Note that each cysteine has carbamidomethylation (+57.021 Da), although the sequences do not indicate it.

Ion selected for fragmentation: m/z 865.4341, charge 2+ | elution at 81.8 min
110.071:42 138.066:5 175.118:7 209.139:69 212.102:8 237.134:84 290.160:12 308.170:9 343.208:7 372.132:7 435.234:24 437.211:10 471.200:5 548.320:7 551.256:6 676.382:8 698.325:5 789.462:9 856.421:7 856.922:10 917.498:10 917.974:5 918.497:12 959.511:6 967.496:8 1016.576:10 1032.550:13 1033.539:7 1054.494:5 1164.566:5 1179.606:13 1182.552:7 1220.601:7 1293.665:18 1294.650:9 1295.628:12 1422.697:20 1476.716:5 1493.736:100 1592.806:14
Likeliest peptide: HVAENFNEIQLPYR, high, 99%
Elemental formula: C78H116N22O23
Share of listed intensity explained: 84%
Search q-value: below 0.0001
Neutral mass: 1728.854 Da
Residues whose order the peaks leave open: P12-Y13
Explained peaks: [(1493.736, "y12"), (237.134, "b2"), (209.139, "a2"), (110.071, "H immonium"), (435.234, "y3"), (1422.697, "y11"), (1293.665, "y10"), (1592.806, "y13"), (1032.550, "y8"), (1179.606, "y9"), (290.160, "b3-H2O"), (918.497, "y7"), (1295.628, "b11"), (437.211, "b4"), (856.922, "p-NH3 2+"), (308.170, "b3"), (789.462, "y6"), (676.382, "y5"), (175.118, "y1"), (856.421, "p-H2O 2+"), (1182.552, "b10"), (548.320, "y4"), (551.256, "b5"), (698.325, "b6"), (1476.716, "y12-NH3"), (1054.494, "b9")]

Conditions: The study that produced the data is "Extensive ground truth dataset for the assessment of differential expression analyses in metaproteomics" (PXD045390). For digestion, trypsin was used. Measured on Orbitrap Exploris 480 (HCD).